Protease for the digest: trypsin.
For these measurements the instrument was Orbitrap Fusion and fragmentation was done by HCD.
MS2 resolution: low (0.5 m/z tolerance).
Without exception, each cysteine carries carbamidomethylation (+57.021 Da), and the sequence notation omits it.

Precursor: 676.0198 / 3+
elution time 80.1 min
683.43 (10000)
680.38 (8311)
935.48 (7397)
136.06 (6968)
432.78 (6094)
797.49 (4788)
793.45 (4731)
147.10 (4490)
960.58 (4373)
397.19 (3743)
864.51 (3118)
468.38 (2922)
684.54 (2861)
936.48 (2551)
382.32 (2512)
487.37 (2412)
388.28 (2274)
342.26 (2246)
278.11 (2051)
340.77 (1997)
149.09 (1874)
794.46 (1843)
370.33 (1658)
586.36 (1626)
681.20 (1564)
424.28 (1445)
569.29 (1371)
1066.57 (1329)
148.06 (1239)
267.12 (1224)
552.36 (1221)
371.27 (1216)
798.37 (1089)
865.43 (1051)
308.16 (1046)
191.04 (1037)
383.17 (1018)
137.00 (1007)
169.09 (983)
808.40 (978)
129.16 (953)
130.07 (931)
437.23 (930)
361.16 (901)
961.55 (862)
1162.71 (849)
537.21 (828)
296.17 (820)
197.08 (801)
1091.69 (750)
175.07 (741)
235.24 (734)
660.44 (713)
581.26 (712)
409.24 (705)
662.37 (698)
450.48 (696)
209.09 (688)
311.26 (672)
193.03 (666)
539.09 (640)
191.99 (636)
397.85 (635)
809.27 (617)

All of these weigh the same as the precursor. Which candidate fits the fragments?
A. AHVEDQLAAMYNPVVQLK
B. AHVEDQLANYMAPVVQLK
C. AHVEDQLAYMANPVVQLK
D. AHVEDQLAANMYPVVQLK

A: AHVEDQLAAMYNPVVQLK.

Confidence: 0.99
Matched peaks:
y1 147.10
y3 388.28
y4 487.37
y5 586.36
y6 683.43
y6 2+ 342.26
y7 797.49
y8 960.58
y9 1091.69
y10 1162.71
b2 209.09
b3 308.16
b4 437.23
b5 552.36
b6 680.38
b6 2+ 340.77
b7 793.45
b7 2+ 397.19
b8 864.51
b8 2+ 432.78
b9 935.48
b9 2+ 468.38
b10 1066.57
y1-H2O 129.16
y3-H2O 370.33
b2-H2O 191.04
b6-H2O 662.37
a4 409.24
Y immonium 136.06
b6 iso1 681.20
y6 iso1 684.54
b7 iso1 794.46
y7 iso1 798.37
b8 iso1 865.43
b9 iso1 936.48
y8 iso1 961.55